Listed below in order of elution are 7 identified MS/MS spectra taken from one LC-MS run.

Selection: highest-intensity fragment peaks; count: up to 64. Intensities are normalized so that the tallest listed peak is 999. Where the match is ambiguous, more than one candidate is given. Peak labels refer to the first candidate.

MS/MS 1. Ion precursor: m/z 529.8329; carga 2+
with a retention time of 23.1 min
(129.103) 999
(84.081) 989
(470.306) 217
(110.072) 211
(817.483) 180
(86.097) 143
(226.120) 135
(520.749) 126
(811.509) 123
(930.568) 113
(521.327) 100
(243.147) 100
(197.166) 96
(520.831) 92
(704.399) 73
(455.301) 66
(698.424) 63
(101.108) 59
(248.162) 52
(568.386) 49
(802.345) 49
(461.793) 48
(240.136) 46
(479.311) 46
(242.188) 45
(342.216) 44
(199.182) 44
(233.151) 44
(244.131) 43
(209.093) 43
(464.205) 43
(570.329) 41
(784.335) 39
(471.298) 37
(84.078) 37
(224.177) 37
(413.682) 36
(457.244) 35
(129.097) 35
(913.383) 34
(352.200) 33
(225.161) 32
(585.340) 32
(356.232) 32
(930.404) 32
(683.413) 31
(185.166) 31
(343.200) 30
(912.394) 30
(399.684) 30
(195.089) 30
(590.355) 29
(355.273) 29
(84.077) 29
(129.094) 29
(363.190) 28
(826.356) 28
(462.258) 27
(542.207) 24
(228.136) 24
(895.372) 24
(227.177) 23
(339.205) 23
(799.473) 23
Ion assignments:
* 84.08 = K-17 immonium
* 86.10 = L/I immonium
* 101.11 = a1
* 224.18 = b2-18
* 225.16 = b2-17
* 242.19 = b2
* 248.16 = y2
* 342.22 = internal NKV
* 343.20 = internal KVD
* 355.27 = b3
* 356.23 = internal INK
* 363.19 = y3
* 455.30 = internal INKV
* 457.24 = internal NKVD
* 461.79 = b8-17^2+
* 462.26 = y4
* 470.31 = b8^2+
* 471.30 = internal KVDK
* 520.83 = parent-18^2+
* 521.33 = parent-17^2+
* 590.36 = y5
* 704.40 = y6
* 799.47 = y7-18
* 811.51 = b7
* 817.48 = y7
* 930.57 = y8
Best candidate: KLINKVDKT (0.99)
PTMs: none; Formula: C47H87N13O14; Calculated mass: 1057.6495 Da; Protein: Zinc finger protein 711 (ZNF711, Q9Y462); Observed mass: 1057.651 Da

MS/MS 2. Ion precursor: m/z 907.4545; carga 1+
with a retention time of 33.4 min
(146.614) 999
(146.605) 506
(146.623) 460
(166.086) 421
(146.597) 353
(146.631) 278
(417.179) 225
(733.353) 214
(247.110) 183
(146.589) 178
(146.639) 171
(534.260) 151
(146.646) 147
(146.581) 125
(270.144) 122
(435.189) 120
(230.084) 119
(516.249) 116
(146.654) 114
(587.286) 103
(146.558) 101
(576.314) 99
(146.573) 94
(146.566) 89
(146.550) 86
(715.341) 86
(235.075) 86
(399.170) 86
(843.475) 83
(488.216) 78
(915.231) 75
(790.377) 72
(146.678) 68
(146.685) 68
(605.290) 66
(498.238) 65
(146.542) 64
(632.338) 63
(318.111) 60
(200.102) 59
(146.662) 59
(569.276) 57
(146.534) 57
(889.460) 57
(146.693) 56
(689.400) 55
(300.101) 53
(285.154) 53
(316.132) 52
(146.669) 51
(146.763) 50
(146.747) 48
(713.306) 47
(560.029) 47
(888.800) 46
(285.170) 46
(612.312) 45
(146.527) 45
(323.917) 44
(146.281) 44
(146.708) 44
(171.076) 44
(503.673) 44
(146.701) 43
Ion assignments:
* 247.11 = b2
* 270.14 = b3-64
* 285.15 = y3-18
* 417.18 = b4-18
* 435.19 = b4
* 516.25 = b5-18
* 534.26 = b5
* 587.29 = b6-18
* 605.29 = b6
* 715.34 = b7-18
* 733.35 = b7
* 790.38 = b8
Best candidate: VM(ox)STVAQGV (0.99)
PTMs: oxidation on M2; Formula: C37H66N10O14S; Calculated mass: 906.4481 Da; Protein: BRCA2-interacting transcriptional repressor EMSY (EMSY, Q7Z589); Observed mass: 906.447 Da

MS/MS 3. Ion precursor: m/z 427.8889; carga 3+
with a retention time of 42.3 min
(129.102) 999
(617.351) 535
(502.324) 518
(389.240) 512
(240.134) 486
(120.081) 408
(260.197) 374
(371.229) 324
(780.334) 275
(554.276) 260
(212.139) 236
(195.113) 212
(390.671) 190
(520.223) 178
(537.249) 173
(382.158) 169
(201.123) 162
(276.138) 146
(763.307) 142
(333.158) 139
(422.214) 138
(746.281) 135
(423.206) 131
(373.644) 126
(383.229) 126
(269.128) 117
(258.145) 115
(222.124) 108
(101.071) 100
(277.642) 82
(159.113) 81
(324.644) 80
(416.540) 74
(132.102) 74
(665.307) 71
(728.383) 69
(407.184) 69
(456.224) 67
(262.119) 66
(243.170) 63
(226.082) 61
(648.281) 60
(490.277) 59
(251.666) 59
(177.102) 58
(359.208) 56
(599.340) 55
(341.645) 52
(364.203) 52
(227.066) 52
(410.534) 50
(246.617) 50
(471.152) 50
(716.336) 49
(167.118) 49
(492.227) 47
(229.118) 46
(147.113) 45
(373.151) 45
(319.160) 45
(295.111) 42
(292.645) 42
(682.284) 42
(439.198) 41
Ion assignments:
* 101.07 = Q immonium
* 120.08 = F immonium
* 132.10 = y1
* 201.12 = internal DI-28
* 212.14 = b2-64
* 229.12 = internal DI
* 240.13 = internal EK-18
* 243.17 = y2-17
* 251.67 = y4^2+
* 258.15 = internal EK
* 260.20 = y2
* 262.12 = internal FN
* 269.13 = b4^2+
* 276.14 = b2
* 295.11 = internal M(ox)F
* 324.64 = b5-17^2+
* 333.16 = b5^2+
* 359.21 = b3-64
* 364.20 = y6-18^2+
* 371.23 = y3-18
* 382.16 = b6-17^2+
* 389.24 = y3
* 390.67 = b6^2+
* 422.21 = parent-17^3+
* 423.21 = b3
* 502.32 = y4
* 520.22 = b4-17
* 537.25 = b4
* 599.34 = y5-18
* 617.35 = y5
* 648.28 = b5-17
* 665.31 = b5
* 716.34 = b6-64
* 728.38 = y6-17
* 763.31 = b6-17
* 780.33 = b6
Best candidate: KM(ox)FNQDIEKL (0.99)
PTMs: oxidation on M2; Formula: C56H92N14O18S; Calculated mass: 1280.6435 Da; Protein: Interferon-induced GTP-binding protein Mx2 (MX2, P20592); Observed mass: 1280.645 Da

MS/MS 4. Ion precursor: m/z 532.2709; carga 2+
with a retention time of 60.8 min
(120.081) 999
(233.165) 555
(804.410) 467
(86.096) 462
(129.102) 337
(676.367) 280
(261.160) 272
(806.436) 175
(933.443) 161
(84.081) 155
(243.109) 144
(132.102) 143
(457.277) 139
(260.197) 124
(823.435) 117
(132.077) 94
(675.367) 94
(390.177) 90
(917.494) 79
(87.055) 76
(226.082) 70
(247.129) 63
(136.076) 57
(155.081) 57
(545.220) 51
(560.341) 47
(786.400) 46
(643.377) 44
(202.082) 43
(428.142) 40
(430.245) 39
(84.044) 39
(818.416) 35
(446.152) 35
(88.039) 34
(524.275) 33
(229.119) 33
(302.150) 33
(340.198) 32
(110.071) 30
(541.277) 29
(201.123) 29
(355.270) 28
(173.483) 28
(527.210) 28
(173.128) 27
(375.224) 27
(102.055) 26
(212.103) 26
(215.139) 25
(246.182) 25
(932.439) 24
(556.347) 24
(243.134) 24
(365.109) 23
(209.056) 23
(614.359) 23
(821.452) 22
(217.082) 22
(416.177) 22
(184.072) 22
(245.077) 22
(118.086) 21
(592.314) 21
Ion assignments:
* 84.04 = E-18 immonium
* 84.08 = K-17 immonium
* 86.10 = L/I immonium
* 88.04 = D immonium
* 102.06 = E immonium
* 132.10 = y1
* 229.12 = y2-18
* 247.13 = y2
* 355.27 = b3
* 932.44 = b8
Best candidate: KLIEECTDL (0.90)
PTMs: none; Formula: C45H78N10O17S; Calculated mass: 1062.5267 Da; Protein: 2'-5'-oligoadenylate synthase 1 (OAS1, P00973); Observed mass: 1062.527 Da
Another precursor seems to contribute: FLEDSNVKL (2+), giving y2 260.20, b2 261.16, y5 560.34, y6 675.37, y7 804.41, y8 917.49

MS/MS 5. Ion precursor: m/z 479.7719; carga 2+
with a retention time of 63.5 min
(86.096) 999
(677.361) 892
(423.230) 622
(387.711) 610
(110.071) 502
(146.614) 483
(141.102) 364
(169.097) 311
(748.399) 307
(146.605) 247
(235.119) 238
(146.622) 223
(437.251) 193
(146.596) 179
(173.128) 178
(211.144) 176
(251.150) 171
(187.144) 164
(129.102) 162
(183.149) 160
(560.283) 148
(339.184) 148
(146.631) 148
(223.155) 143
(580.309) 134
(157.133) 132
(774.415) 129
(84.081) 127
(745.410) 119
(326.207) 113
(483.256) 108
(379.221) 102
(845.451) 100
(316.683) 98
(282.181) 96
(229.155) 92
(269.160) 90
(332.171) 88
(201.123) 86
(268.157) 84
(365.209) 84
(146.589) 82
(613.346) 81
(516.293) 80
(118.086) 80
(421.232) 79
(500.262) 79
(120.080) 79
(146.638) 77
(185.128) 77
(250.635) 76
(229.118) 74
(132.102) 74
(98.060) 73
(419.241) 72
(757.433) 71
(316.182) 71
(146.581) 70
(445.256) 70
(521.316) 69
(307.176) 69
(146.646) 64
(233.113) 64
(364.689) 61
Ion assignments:
* 86.10 = L/I immonium
* 110.07 = H immonium
* 118.09 = y1
* 141.10 = internal PA-28
* 169.10 = internal PA
* 183.15 = a2
* 201.12 = internal ID-28
* 211.14 = b2
* 223.16 = internal HI-28
* 229.12 = internal ID
* 233.11 = y2
* 235.12 = internal PH
* 251.15 = internal HI
* 282.18 = b3
* 307.18 = b6^2+
* 332.17 = internal PPH
* 339.18 = y6^2+
* 421.23 = b8^2+
* 423.23 = y8^2+
* 445.26 = internal PPHI
* 483.26 = y4
* 500.26 = internal PAPPH
* 560.28 = internal PPHID
* 580.31 = y5
* 613.35 = b6
* 677.36 = y6
* 748.40 = y7
* 845.45 = y8
Best candidate: LPAPPHIDV (0.99)
PTMs: none; Formula: C45H71N11O12; Calculated mass: 957.5284 Da; Protein: Nuclear cap-binding protein subunit 1 (NCBP1, Q09161); Observed mass: 957.529 Da

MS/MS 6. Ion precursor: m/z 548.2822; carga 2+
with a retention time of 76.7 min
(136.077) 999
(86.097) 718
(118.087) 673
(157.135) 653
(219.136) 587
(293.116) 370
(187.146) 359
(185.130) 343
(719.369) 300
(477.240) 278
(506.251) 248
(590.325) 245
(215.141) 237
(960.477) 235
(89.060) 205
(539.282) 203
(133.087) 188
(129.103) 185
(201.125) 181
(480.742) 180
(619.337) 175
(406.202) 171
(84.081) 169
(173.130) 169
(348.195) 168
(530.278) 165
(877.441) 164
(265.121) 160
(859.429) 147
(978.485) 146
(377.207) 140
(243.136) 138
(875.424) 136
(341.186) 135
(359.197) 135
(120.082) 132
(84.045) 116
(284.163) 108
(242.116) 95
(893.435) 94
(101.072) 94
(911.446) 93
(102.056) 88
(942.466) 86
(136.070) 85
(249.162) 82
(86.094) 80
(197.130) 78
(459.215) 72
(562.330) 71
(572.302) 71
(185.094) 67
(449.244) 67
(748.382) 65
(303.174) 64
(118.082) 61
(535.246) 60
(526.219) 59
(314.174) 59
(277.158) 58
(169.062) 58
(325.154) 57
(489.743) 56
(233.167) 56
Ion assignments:
* 84.05 = E-18 immonium
* 86.10 = L/I immonium
* 102.06 = E immonium
* 118.09 = y1
* 136.08 = Y immonium
* 157.14 = a2
* 185.13 = b2
* 201.13 = y2-18
* 215.14 = internal EL-28
* 219.14 = y2
* 243.14 = internal EL
* 249.16 = internal LY-28
* 265.12 = internal YE-28
* 277.16 = internal LY
* 293.12 = internal YE
* 348.20 = b3
* 359.20 = y4-18
* 377.21 = y4
* 406.20 = internal LYE
* 449.24 = a4
* 477.24 = b4
* 506.25 = y5
* 535.25 = internal YELE
* 539.28 = parent-18^2+
* 562.33 = a5
* 590.33 = b5
* 619.34 = y6
* 719.37 = b6
* 748.38 = y7
* 859.43 = b8-18
* 877.44 = b8
* 893.44 = y8-18
* 911.45 = y8
* 960.48 = b9-18
* 978.49 = b9
Best candidate: ALYELEGTTV (0.99)
PTMs: none; Formula: C49H78N10O18; Calculated mass: 1094.5496 Da; Protein: Protein mono-ADP-ribosyltransferase PARP14 (PARP14, Q460N5); Observed mass: 1094.550 Da

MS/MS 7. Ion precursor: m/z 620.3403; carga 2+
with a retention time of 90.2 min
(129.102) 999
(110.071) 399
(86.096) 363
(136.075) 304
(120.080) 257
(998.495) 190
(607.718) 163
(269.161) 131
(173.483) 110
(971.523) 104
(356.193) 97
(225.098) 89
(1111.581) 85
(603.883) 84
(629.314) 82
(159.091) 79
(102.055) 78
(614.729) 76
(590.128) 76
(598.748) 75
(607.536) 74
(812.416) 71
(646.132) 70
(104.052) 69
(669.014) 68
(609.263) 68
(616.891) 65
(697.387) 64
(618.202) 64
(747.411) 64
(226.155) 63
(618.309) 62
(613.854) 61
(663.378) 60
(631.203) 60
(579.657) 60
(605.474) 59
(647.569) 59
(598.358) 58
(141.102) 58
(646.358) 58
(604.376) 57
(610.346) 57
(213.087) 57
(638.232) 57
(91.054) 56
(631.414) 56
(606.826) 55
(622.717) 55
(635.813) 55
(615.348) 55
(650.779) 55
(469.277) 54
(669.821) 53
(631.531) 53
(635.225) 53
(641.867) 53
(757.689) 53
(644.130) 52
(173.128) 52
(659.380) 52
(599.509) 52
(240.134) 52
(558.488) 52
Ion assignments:
* 86.10 = L/I immonium
* 102.06 = E immonium
* 110.07 = H immonium
* 159.09 = W immonium
* 269.16 = y2
* 356.19 = y3
* 469.28 = y4
* 697.39 = y6
* 812.42 = y7
* 971.52 = b8
* 998.50 = y8
* 1111.58 = y9
Best candidate: KLWDEVLSHL (0.99)
PTMs: none; Formula: C58H90N14O16; Calculated mass: 1238.6659 Da; Protein: E3 ubiquitin-protein ligase UHRF2 (UHRF2, Q96PU4); Observed mass: 1238.666 Da

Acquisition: Species sampled: Homo sapiens. Conditions of this sample: run type: fraction series; strain: SK-N-MC expressing HLA-A*02:01; material: cells; health: Ewing sarcoma; treatment: interferon gamma; dose: 100 IU/mL; time: 24 h; extract: HLA class I peptides (bb7.2 immunoprecipitation); fraction: 10. Digestion: none; peptides measured without protease treatment. These are HCD spectra acquired on Orbitrap Fusion.